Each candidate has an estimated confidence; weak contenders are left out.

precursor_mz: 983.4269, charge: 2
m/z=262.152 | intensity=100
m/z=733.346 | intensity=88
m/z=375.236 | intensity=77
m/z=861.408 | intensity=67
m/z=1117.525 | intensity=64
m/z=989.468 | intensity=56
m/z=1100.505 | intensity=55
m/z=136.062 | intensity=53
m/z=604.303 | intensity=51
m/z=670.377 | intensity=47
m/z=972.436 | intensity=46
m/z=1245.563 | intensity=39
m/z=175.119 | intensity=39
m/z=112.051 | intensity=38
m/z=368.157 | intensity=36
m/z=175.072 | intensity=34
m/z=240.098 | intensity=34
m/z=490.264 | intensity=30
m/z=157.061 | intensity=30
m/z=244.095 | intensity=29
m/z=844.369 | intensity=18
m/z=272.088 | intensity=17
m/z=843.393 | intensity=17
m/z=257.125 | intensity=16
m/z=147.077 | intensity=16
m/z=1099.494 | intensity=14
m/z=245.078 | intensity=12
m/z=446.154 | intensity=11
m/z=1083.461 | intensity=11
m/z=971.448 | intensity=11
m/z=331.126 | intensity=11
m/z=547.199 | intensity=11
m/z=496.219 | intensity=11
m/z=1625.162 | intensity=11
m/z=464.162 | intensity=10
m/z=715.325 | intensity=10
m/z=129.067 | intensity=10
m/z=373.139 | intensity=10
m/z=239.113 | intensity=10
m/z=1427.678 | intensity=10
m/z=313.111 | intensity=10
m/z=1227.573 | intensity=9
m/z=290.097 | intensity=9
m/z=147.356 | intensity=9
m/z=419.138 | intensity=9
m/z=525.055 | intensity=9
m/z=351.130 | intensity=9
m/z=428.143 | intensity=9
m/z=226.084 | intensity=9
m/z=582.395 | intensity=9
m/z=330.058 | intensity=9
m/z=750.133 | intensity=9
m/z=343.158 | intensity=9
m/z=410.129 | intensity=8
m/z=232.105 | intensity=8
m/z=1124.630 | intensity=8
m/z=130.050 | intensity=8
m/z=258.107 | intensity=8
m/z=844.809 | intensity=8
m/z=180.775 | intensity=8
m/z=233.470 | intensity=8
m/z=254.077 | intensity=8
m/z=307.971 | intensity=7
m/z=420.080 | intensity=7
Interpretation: SSSSDEQQQQQENDISR (confidence 99%)
Chemical formula: C74H120N26O37
Explained intensity: 65%
Backbone bonds with an ion: 11 of 16
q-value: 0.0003
Species: Neurospora crassa
Neutral mass: 1964.839 Da
Order not shown by the fragments: S3-D5, E6-Q8
Peaks accounted for: 175.119 y1, 262.152 y2, 375.236 y3, 490.264 y4, 604.303 y5, 733.346 y6, 861.408 y7, 989.468 y8, 1117.525 y9, 175.072 b2, 464.162 b5, 843.393 y7-H2O, 971.448 y8-H2O, 972.436 y8-NH3, 1100.505 y9-NH3, 1227.573 y10-H2O, 157.061 b2-H2O, 244.095 b3-H2O, 331.126 b4-H2O, 446.154 b5-H2O, 147.077 a2, 240.098 internal EQ-H2O, 245.078 internal DE, 257.125 internal QQ, 258.107 internal EQ, 272.088 internal SSD-H2O, 290.097 internal SSD, 373.139 internal DEQ

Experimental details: The sample was prepared from Neurospora crassa. The sample: strain: FGSC 2489; genotype: wild type; medium: Vogel's salts, pre-grown on 2% sucrose; treatment: cellobiose; dose: 0.5%; time: 2 minute. The protease used was trypsin. Spectra from Q Exactive.